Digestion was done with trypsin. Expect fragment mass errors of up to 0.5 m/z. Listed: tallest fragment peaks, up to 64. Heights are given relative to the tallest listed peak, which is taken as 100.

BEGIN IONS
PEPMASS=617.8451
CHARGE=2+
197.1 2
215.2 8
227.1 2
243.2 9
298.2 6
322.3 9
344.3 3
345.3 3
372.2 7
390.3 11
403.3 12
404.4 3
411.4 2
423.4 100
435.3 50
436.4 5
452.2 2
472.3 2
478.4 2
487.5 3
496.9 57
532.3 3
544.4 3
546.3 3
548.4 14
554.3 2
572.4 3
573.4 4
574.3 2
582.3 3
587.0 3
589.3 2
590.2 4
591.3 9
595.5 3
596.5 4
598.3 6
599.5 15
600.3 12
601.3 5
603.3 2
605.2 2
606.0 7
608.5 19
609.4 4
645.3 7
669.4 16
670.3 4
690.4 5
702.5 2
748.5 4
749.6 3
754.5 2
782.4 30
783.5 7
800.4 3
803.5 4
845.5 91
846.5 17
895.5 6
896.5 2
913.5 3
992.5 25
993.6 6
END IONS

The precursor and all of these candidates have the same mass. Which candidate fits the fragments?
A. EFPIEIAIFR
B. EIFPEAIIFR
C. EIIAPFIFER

B; EIFPEAIIFR.

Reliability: 99%
Peaks accounted for: 322.3 = y2 | 435.3 = y3 | 548.4 = y4 | 748.5 = y6 | 845.5 = y7 | 423.4 = y7(2+) | 992.5 = y8 | 496.9 = y8(2+) | 243.2 = b2 | 390.3 = b3 | 800.4 = b7 | 913.5 = b8 | 372.2 = b3-H2O | 598.3 = b5-H2O | 669.4 = b6-H2O | 782.4 = b7-H2O | 895.5 = b8-H2O | 215.2 = a2 | 436.4 = y3+i | 670.3 = b6-H2O+i | 749.6 = y6+i | 783.5 = b7-H2O+i | 846.5 = y7+i | 896.5 = b8-H2O+i | 993.6 = y8+i